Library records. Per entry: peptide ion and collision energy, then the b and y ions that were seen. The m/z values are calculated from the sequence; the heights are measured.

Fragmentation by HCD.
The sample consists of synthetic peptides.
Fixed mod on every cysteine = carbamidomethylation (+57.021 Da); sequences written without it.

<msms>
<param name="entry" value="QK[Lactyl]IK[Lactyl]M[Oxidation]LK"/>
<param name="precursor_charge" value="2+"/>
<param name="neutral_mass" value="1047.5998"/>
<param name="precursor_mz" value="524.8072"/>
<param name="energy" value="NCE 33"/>
<moz>147.113 260.197 329.182 360.720 395.212 407.232 442.266 460.778 607.348 720.432 789.417 902.502 920.549</moz>
<rel_int>0.444 0.218 0.199 0.131 0.017 0.521 0.086 0.070 1.000 0.954 0.030 0.044 0.105</rel_int>
<label>"y1" "y2" "b2" "y5++" "b5++" "y3" "b3" "y6++" "y4" "y5" "b5" "b6" "y6"</label>
</msms>

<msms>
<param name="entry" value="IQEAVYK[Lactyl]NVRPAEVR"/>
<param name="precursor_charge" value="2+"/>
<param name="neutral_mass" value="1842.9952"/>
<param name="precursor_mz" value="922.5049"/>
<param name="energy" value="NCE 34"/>
<moz>175.119 242.150 274.187 371.193 442.230 541.298 570.828 571.320 652.359 727.421 737.412 801.934 826.489 865.963 904.477 940.532 1273.690 1303.712 1441.780 1570.822 1602.860 1669.891</moz>
<rel_int>0.489 0.298 1.000 0.198 0.178 0.059 0.036 0.417 0.086 0.038 0.270 0.084 0.045 0.051 0.074 0.053 0.141 0.073 0.035 0.591 0.037 0.122</rel_int>
<label>"y1" "b2" "y2" "b3" "b4" "b5" "y9++" "y5" "y10++" "y6" "y12++" "y13++" "y7" "y14++" "b7" "y8" "b10" "y10" "b12" "b13" "y13" "b14"</label>
</msms>

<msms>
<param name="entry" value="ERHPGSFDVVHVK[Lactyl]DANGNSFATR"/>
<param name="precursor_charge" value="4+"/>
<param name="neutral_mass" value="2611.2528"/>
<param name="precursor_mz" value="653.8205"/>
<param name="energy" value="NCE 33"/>
<moz>175.119 247.640 276.167 286.151 289.146 332.662 347.204 406.196 421.207 423.210 451.225 463.709 494.272 513.244 520.935 559.278 562.778 577.284 581.304 582.957 620.971 631.307 639.978 664.316 680.841 695.347 707.003 744.863 752.369 780.900 794.397 838.413 866.411 873.932 901.445 926.411 930.953 937.449 959.464 974.979 1016.485 1025.480 1052.476 1124.548 1252.592 1261.607 1351.660 1360.676</moz>
<rel_int>0.350 0.047 0.241 0.371 0.150 0.143 0.999 0.027 0.090 0.898 0.076 0.445 0.736 0.348 0.078 0.456 0.196 0.061 1.000 0.062 0.056 0.496 0.086 0.076 0.276 0.321 0.034 0.085 0.455 0.265 0.070 0.701 0.213 0.293 0.030 0.300 0.162 0.133 0.371 0.068 0.111 0.148 0.201 0.434 0.177 0.115 0.102 0.098</rel_int>
<label>"y1" "y4++" "y2" "b2" "b5++" "b6++" "y3" "b7++" "b11+++" "b3" "y12+++" "b8++" "y4" "b9++" "b13+++" "b14+++" "b10++" "b5" "y5" "b15+++" "b16+++" "b11++" "b17+++" "b6" "b12++" "y6" "b19+++" "y13++" "y7" "b13++" "y14++" "b14++" "y8" "b15++" "y16++" "b8" "b16++" "y9" "b17++" "y17++" "b18++" "b9" "y10" "b10" "y11" "b11" "y12" "b12"</label>
</msms>

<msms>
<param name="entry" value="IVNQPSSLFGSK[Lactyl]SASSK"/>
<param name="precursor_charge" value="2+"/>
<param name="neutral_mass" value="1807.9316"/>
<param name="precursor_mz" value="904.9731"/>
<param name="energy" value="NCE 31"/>
<moz>147.113 213.160 234.145 321.177 327.203 392.214 412.211 455.261 479.246 552.314 585.804 629.320 639.346 677.846 679.362 766.394 823.416 839.462 848.431 970.484 1043.552 1083.568 1170.600 1257.632 1354.685 1596.786</moz>
<rel_int>0.228 0.443 0.028 0.074 0.336 0.091 0.012 0.176 0.272 0.008 0.020 0.052 0.017 0.132 0.057 0.012 0.399 0.004 0.008 0.377 0.014 0.080 0.122 0.080 1.000 0.024</rel_int>
<label>"y1" "b2" "y2" "y3" "b3" "y4" "y8++" "b4" "y5" "b5" "y11++" "y12++" "b6" "y13++" "y6" "y7" "y8" "b8" "y16++" "y9" "b10" "y10" "y11" "y12" "y13" "y15"</label>
</msms>

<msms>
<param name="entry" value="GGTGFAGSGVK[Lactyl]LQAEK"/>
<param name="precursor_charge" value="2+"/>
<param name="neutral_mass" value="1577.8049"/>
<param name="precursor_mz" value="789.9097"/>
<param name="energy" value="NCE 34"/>
<moz>115.050 147.113 216.098 273.119 276.155 347.193 420.188 475.251 491.225 588.335 788.451 887.520 944.541 991.484 1031.573 1088.595 1159.632 1306.700 1363.722</moz>
<rel_int>0.024 0.223 0.175 0.158 0.113 0.272 0.094 0.424 0.051 0.414 0.451 0.096 0.335 0.028 0.318 1.000 0.774 0.120 0.064</rel_int>
<label>"b2" "y1" "b3" "b4" "y2" "y3" "b5" "y4" "b6" "y5" "y6" "y7" "y8" "b11" "y9" "y10" "y11" "y12" "y13"</label>
</msms>

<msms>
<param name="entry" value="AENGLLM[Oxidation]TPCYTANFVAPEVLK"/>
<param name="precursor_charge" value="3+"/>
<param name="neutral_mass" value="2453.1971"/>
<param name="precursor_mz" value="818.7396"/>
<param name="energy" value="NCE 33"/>
<moz>147.113 201.087 260.197 585.361 656.398 745.355 755.466 902.535 985.492 1016.578</moz>
<rel_int>0.819 0.420 0.619 1.000 0.626 0.341 0.547 0.353 0.604 0.364</rel_int>
<label>"y1" "b2" "y2" "y5" "y6" "b7" "y7" "y8" "y17++" "y9"</label>
</msms>

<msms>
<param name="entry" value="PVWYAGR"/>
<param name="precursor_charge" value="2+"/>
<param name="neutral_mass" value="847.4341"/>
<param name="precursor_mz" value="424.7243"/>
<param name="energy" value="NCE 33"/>
<moz>175.119 197.128 232.140 303.178 383.208 466.241 652.320 751.389</moz>
<rel_int>0.302 0.192 0.039 0.108 0.022 0.324 1.000 0.327</rel_int>
<label>"y1" "b2" "y2" "y3" "b3" "y4" "y5" "y6"</label>
</msms>

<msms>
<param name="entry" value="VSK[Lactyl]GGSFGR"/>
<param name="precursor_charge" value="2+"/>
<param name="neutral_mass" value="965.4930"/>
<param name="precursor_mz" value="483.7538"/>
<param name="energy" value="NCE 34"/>
<moz>175.119 187.108 232.140 379.209 387.224 390.704 434.220 466.241 523.262 580.284 780.400 867.432</moz>
<rel_int>0.096 0.061 0.024 0.027 0.012 0.141 0.034 0.031 0.157 1.000 0.266 0.301</rel_int>
<label>"y1" "b2" "y2" "y3" "b3" "y7++" "y8++" "y4" "y5" "y6" "y7" "y8"</label>
</msms>

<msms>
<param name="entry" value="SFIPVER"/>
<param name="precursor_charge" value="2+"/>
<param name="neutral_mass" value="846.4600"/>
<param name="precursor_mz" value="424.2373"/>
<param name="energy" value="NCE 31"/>
<moz>175.119 235.108 250.645 304.162 307.187 348.192 403.230 445.245 500.283 613.367 673.356 760.435</moz>
<rel_int>0.166 0.431 0.235 0.016 0.033 0.019 0.047 0.005 1.000 0.222 0.001 0.004</rel_int>
<label>"y1" "b2" "y4++" "y2" "y5++" "b3" "y3" "b4" "y4" "y5" "b6" "y6"</label>
</msms>

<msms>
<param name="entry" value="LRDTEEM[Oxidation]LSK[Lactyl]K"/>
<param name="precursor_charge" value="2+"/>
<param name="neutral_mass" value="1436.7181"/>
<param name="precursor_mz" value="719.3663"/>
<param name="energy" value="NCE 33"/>
<moz>147.113 270.192 347.229 372.680 385.219 434.261 446.197 486.267 502.740 546.255 547.345 615.310 646.314 662.824 694.380 744.352 823.423 891.388 952.466 1004.472 1053.513 1091.504 1168.540 1291.620</moz>
<rel_int>0.682 0.129 1.000 0.055 0.182 0.728 0.166 0.058 0.038 0.039 0.197 0.310 0.044 0.041 0.096 0.601 0.072 0.386 0.088 0.322 0.085 0.512 0.125 0.374</rel_int>
<label>"y1" "b2" "y2" "b6++" "b3" "y3" "b7++" "b4" "b8++" "b9++" "y4" "b5" "b10++" "y10++" "y5" "b6" "y6" "b7" "y7" "b8" "y8" "b9" "y9" "b10"</label>
</msms>

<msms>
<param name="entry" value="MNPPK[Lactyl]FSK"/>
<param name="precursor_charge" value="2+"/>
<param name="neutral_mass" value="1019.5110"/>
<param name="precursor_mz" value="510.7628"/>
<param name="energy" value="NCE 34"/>
<moz>147.113 234.145 246.091 339.695 381.213 388.221 445.243 581.329 678.382 775.435 889.478</moz>
<rel_int>0.041 0.030 0.207 0.072 0.055 0.486 0.053 0.074 0.397 1.000 0.044</rel_int>
<label>"y1" "y2" "b2" "y5++" "y3" "y6++" "y7++" "y4" "y5" "y6" "y7"</label>
</msms>

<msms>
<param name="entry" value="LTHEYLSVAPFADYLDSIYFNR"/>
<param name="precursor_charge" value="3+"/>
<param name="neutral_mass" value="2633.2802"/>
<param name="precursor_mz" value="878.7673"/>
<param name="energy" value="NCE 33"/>
<moz>175.119 215.139 289.162 352.198 436.230 472.248 481.241 507.766 599.294 644.304 712.378 757.388 799.410 810.888 844.420 914.437 943.488 1014.525 1027.521 1190.584 1305.611 1376.648 1444.711 1523.717 1620.769</moz>
<rel_int>0.403 0.043 0.102 0.080 0.232 0.052 0.230 0.061 0.644 0.299 0.210 0.270 0.810 0.080 0.291 1.000 0.212 0.874 0.725 0.386 0.474 0.291 0.109 0.170 0.140</rel_int>
<label>"y1" "b2" "y2" "b3" "y3" "b8++" "b4" "b9++" "y4" "b5" "y5" "b6" "y6" "y13++" "b7" "y7" "b8" "b9" "y8" "y9" "y10" "y11" "b13" "y12" "y13"</label>
</msms>